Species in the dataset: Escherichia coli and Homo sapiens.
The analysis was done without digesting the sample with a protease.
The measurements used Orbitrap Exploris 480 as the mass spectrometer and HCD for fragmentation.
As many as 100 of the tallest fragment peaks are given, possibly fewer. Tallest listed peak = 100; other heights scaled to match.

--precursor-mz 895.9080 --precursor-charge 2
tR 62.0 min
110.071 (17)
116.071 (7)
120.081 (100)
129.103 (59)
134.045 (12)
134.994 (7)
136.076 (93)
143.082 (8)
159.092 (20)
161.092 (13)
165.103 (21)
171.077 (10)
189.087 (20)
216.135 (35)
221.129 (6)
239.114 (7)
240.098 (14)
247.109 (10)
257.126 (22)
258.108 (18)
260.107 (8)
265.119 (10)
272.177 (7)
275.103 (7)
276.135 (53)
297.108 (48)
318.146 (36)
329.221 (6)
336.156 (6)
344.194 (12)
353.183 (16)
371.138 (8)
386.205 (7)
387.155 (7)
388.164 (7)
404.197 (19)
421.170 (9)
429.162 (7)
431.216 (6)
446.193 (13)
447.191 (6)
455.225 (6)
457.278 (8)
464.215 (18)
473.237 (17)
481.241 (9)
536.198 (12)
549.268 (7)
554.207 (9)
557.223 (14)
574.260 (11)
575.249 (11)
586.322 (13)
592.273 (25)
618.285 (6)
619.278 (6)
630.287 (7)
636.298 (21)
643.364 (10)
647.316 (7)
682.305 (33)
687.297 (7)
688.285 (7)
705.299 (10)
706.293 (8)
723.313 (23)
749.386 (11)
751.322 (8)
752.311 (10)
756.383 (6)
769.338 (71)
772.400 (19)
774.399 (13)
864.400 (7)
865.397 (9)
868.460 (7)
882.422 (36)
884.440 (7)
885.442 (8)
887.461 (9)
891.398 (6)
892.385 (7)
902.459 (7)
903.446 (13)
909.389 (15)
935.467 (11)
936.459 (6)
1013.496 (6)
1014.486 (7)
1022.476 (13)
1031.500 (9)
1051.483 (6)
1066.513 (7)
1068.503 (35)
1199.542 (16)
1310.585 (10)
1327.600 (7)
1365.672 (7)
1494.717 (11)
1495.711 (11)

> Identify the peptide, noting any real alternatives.
STFQQMWISKQEYD
Estimated probability: 99%

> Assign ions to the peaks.
imm(F): 120.081
y1: 134.045
imm(Y): 136.076
imm(W): 159.092
a2: 161.092
b2-H2O: 171.077
b2: 189.087
int(SK): 216.135
int(QE-H2O): 240.098
int(QQ): 257.126
int(QE): 258.108
int(QM): 260.107
int(FQ): 276.135
y2: 297.108
b3-H2O: 318.146
int(ISK): 329.221
b3: 336.156
int(SKQ): 344.194
int(KQE): 386.205
int(QQM): 388.164
int(FQQ): 404.197
int(QEY): 421.170
b4-NH3: 447.191
int(ISKQ): 457.278
b4: 464.215
int(SKQE): 473.237
y4-H2O: 536.198
int(KQEY): 549.268
y4: 554.207
b5-H2O: 574.260
b5-NH3: 575.249
b5: 592.273
y5: 682.305
b6-H2O: 705.299
b6-NH3: 706.293
b6: 723.313
y6-H2O: 751.322
y6-NH3: 752.311
y6: 769.338
y7-NH3: 865.397
y7: 882.422
b7: 909.389
b8: 1022.476
y8-NH3: 1051.483
y8: 1068.503
y9: 1199.542
y10-NH3: 1310.585
y10: 1327.600
b11: 1365.672
b12: 1494.717
b12+i: 1495.711